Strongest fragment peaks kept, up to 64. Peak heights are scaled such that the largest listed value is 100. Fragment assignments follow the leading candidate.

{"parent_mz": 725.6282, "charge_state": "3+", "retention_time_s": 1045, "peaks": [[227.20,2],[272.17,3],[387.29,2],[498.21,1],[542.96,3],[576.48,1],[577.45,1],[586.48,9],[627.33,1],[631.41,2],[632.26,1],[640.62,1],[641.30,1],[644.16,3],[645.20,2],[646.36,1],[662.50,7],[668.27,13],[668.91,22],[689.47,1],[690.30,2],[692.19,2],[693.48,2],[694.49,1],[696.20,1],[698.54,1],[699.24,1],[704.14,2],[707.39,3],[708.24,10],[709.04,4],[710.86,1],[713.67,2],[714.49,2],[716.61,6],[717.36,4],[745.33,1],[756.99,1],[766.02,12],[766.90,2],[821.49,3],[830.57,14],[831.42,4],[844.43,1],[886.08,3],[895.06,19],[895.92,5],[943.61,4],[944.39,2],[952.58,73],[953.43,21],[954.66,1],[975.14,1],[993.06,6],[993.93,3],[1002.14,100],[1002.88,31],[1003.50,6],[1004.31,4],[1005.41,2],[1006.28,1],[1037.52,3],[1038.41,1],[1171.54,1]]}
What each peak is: 1002.14 y17 2+ | 952.58 y16 2+ | 895.06 y15 2+ | 830.57 y14 2+ | 668.27 y17 3+ | 766.02 y13 2+ | 708.24 y12 2+ | 586.48 y10 2+ | 993.06 y17-H2O 2+ | 886.08 y15-H2O 2+ | 1037.52 y18 2+ | 644.16 y11 2+ | 542.96 y9 2+ | 821.49 y14-H2O 2+ | 272.17 b3 | 692.19 y18 3+
Putative peptide: TAVDEEDEDSPSEC[Carbamidomethyl]HTPEK 99%
Calculated monoisotopic mass: 2173.8594 Da | Share of listed intensity explained: 62% | Bond coverage: 10 of 18 | Peptide ends: one end was not made by the enzyme

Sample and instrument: MS/MS on Orbitrap Fusion ETD, fragmentation by CID. Low-resolution MS/MS; allow 0.5 m/z on fragment masses. Source: synthetic peptides.